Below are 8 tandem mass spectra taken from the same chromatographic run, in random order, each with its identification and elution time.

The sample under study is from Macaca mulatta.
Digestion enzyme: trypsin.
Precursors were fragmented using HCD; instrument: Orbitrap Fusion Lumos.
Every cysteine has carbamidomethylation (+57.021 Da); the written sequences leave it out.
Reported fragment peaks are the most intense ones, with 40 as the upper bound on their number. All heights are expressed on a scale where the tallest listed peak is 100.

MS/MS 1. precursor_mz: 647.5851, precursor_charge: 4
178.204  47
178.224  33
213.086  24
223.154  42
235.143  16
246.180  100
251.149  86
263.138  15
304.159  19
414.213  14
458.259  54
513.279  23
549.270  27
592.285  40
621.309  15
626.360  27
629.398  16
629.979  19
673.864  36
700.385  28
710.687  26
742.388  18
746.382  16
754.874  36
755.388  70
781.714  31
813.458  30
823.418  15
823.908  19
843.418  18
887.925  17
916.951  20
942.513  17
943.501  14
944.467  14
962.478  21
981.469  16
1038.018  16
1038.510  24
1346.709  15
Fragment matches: 246.180: y2 +VK, 458.259: y4 +PD, 700.385: y6 +LE, 813.458: y7 +L, 942.513: y8 +E, 1346.709: y12, 673.864: y12^2+, 742.388: y13^2+ +H, 843.418: y15^2+ +SD, 916.951: y16^2+ +F, 981.469: y17^2+ +E, 1038.018: y18^2+ +L, 251.149: b2 +HL, 414.213: b3 +Y, 513.279: b4 +V, 626.360: b5 +L, 755.388: b6 +E, 621.309: b10^2+, 754.874: b13^2+ +PGI, 823.418: b14^2+ +H, 549.270: b14^3+, 887.925: b15^2+ +E, 592.285: b15^3+, 944.467: b16^2+ +L, 629.979: b16^3+, 710.687: b18^3+ +LE, 223.154: a2, 213.086: internal PD, 235.143: internal YV-CO, 263.138: internal YV, 1038.510: y18^2+ iso1
Peptide: HLYVLEFSDHPGIHELLEPDVK, 0.99
Retention time: 106.4 min

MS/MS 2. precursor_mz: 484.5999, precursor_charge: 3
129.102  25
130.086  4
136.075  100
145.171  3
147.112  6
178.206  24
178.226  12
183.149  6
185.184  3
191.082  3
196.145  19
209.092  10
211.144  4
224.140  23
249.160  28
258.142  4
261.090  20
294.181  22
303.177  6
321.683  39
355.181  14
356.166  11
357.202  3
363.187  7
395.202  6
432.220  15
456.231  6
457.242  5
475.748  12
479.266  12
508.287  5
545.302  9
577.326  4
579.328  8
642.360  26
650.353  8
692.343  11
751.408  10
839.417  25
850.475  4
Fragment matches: 395.202: y3 +YGR, 508.287: y4 +L, 579.328: y5 +A, 650.353: y6 +A, 751.408: y7 +T, 850.475: y8 +V, 258.142: b3 +SGL, 545.302: y11-H2O^2+, 136.075: Imm-Y
Peptide: SGLSSGLVTAALYGR, 0.99
Retention time: 102.2 min

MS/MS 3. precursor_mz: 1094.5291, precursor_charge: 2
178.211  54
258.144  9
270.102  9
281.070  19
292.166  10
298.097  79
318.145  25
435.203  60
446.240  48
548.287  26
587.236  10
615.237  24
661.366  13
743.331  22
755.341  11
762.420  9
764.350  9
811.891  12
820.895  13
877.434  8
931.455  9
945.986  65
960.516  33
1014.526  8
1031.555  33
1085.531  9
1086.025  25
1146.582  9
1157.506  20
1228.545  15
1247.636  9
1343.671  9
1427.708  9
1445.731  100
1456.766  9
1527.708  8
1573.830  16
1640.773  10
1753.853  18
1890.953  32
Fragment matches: 435.203: y3 +CQK, 548.287: y4 +I, 661.366: y5 +L, 762.420: y6 +T, 960.516: y8 +PT, 1031.555: y9 +A, 1146.582: y10 +D, 1247.636: y11 +T, 1445.731: y13 +PT, 1573.830: y14 +K, 1890.953: y17 +PGY, 945.986: y17^2+, 1014.526: y18^2+ +H, 298.097: b2 +CH, 615.237: b5 +PGY, 743.331: b6 +K, 1157.506: b10, 1228.545: b11 +A, 764.350: b14^2+ +PTT, 1640.773: b15 +L, 820.895: b15^2+, 1753.853: b16 +I, 877.434: b16^2+, 258.144: y2-NH3, 1427.708: y13-H2O, 755.341: b14-H2O^2+, 811.891: b15-H2O^2+, 270.102: a2, 587.236: a5, 1085.531: prec-H2O^2+, 1086.025: prec-NH3^2+, 292.166: internal YK, 318.145: internal PGY, 446.240: internal PGYK
Peptide: CHPGYKPTTDAPTTLICQK, 0.99
Retention time: 42.9 min

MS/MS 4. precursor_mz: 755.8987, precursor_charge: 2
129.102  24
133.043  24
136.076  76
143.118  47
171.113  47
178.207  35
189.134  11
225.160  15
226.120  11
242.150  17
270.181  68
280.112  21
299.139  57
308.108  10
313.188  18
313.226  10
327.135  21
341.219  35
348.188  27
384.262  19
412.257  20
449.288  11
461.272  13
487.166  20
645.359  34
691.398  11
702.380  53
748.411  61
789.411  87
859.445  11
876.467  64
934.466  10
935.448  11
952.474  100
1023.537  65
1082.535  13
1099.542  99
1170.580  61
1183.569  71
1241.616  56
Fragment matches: 348.188: y3 +SNK, 461.272: y4 +L, 645.359: y6 +PS, 702.380: y7 +G, 789.411: y8 +S, 952.474: y9 +Y, 1099.542: y10 +F, 1170.580: y11 +A, 1241.616: y12 +A, 171.113: b2 +GI, 270.181: b3 +V, 341.219: b4 +A, 412.257: b5 +A, 129.102: y1-H2O, 934.466: y9-H2O, 935.448: y9-NH3, 143.118: a2, 313.226: a4, 384.262: a5, 242.150: internal VAA, 136.076: Imm-Y
Peptide: GIVAAFYSGPSLSNK, 0.99
Retention time: 91.9 min

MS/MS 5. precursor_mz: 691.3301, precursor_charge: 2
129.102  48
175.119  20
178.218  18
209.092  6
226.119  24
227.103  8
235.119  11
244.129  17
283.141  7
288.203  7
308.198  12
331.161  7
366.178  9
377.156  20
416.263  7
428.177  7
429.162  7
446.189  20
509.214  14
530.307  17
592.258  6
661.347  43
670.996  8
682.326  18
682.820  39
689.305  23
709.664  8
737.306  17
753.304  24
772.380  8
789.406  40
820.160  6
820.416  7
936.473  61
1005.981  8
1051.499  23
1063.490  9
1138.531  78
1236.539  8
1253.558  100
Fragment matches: 175.119: y1 +R, 288.203: y2 +L, 416.263: y3 +Q, 530.307: y4 +N, 661.347: y5 +M, 789.406: y6 +Q, 936.473: y7 +F, 1051.499: y8 +D, 1138.531: y9 +S, 1253.558: y10 +D, 244.129: b2 +KD, 331.161: b3 +S, 446.189: b4 +D, 772.380: y6-NH3, 1236.539: y10-NH3, 226.119: b2-H2O, 227.103: b2-NH3, 428.177: b4-H2O, 429.162: b4-NH3, 682.326: prec-H2O^2+, 682.820: prec-NH3^2+
Peptide: KDSDFQMNQLR, 0.99
Retention time: 39.5 min

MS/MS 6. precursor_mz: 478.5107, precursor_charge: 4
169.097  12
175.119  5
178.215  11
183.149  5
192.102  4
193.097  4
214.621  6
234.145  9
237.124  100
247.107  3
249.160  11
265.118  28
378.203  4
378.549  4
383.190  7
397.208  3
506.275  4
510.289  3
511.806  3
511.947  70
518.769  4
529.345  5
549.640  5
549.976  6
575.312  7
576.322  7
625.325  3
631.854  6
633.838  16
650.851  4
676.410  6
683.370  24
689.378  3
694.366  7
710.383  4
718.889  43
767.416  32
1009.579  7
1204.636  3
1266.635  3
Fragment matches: 234.145: y2 +SK, 397.208: y3 +Y, 510.289: y4 +L, 625.325: y5 +D, 511.806: y8^2+ +KLR, 576.322: y9^2+ +E, 633.838: y10^2+ +D, 683.370: y11^2+ +V, 718.889: y12^2+ +A, 767.416: y13^2+ +P, 511.947: y13^3+, 549.640: y14^3+ +L, 265.118: b2 +TY, 378.203: b3 +L, 710.383: y12-NH3^2+, 247.107: b2-H2O, 237.124: a2, 169.097: internal PA, 383.190: internal PAVD, 549.976: y14^3+ iso1
Peptide: TYLPAVDEKLRDLYSK, 0.99
Retention time: 84.9 min

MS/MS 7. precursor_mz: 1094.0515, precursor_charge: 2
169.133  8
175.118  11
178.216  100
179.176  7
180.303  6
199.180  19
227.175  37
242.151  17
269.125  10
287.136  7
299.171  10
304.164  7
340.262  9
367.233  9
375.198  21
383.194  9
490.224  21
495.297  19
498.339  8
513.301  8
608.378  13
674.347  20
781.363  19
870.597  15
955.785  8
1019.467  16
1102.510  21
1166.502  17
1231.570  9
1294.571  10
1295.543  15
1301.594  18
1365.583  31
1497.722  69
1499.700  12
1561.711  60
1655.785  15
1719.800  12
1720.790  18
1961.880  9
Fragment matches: 175.118: y1 +R, 304.164: y2 +E, 375.198: y3 +A, 490.224: y4 +D, 674.347: y6 +AI, 1019.467: y9 +TED, 1166.502: y10 +M(+15.99), 1294.571: y11 +Q, 1365.583: y12 +A, 1561.711: y14 +PV, 781.363: y14^2+, 1719.800: y16 +GT, 227.175: b2 +IL, 340.262: b3 +L, 287.136: y2-NH3, 1301.594: y12-CH4SO, 1497.722: y14-CH4SO, 1655.785: y16-CH4SO, 608.378: b6-H2O, 199.180: a2, 242.151: internal LQ, 299.171: internal LQG, 1720.790: y16 iso1
Peptide: ILLQGTPVAQM(+15.99)TEDAIDAER, 0.99
Retention time: 130.6 min

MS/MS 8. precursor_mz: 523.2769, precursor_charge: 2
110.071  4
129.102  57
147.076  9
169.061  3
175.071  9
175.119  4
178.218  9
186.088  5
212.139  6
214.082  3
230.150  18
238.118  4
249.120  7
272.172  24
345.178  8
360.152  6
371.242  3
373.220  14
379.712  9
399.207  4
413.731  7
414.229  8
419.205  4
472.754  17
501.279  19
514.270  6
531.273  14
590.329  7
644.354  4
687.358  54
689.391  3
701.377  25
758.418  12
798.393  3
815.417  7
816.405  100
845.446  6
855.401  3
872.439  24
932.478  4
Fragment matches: 175.119: y1 +R, 272.172: y2 +P, 371.242: y3 +V, 531.273: y4 +C, 644.354: y5 +L, 701.377: y6 +G, 816.405: y7 +D, 472.754: y8^2+ +K, 230.150: b2 +TK, 345.178: b3 +D, 798.393: y7-H2O, 212.139: b2-H2O, 514.270: prec-H2O^2+
Peptide: TKDGLCVPR, 0.99
Probable co-eluting peptide: SSGQWQTPR (2+), giving 175.071: b2, 360.152: b4, 373.220: y3, 501.279: y4, 687.358: y5, 815.417: y6, 872.439: y7
Retention time: 28.8 min